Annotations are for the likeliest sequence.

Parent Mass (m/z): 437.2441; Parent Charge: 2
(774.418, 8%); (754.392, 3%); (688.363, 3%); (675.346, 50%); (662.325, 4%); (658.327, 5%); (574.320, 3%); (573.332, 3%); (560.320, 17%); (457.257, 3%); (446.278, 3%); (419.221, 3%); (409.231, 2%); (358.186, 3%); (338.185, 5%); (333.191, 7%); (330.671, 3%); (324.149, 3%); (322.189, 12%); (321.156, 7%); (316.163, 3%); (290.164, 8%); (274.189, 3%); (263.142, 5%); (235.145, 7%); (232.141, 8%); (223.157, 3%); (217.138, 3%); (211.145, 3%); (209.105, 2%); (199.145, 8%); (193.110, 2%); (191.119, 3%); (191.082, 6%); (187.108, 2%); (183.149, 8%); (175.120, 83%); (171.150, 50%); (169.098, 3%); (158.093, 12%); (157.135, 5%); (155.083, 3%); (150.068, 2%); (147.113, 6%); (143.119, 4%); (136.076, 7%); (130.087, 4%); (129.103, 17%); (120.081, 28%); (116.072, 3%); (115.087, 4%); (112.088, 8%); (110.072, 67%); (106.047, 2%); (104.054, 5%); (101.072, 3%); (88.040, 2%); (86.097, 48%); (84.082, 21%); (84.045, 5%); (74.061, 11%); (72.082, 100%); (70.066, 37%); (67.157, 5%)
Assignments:
175.120	y(1) +R
232.141	y(2) +G
333.191	y(3) +T
446.278	y(4) +L
560.320	y(5) +N
675.346	y(6) +D
774.418	y(7) +V
199.145	b(2) +VV
158.093	y(1)-NH3
316.163	y(3)-NH3
658.327	y(6)-NH3
171.150	a(2)
72.082	immonium V
74.061	immonium T
86.097	immonium L/I
88.040	immonium D
112.088	immonium R-NH3
Top hit: VVDNLTGR
Reliability: 0.99
Theoretical neutral mass: 872.4716 Da
Precursor mass error: +2.4 ppm
Matched intensity: 55%
Bonds covered: 7 of 7
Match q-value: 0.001
From protein: General stress protein 16U (yceD2, A0ABY3YW39)
Protein positions: 131-138
Order not shown by the fragments: none

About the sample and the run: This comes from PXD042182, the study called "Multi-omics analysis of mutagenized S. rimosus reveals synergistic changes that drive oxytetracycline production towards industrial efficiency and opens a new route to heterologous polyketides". Species sampled: Streptomyces rimosus subsp. rimosus. Cleaved with trypsin. Spectrometer: Q Exactive HF. Processing: isotope clusters collapsed and converted to charge 1; other peaks left as measured.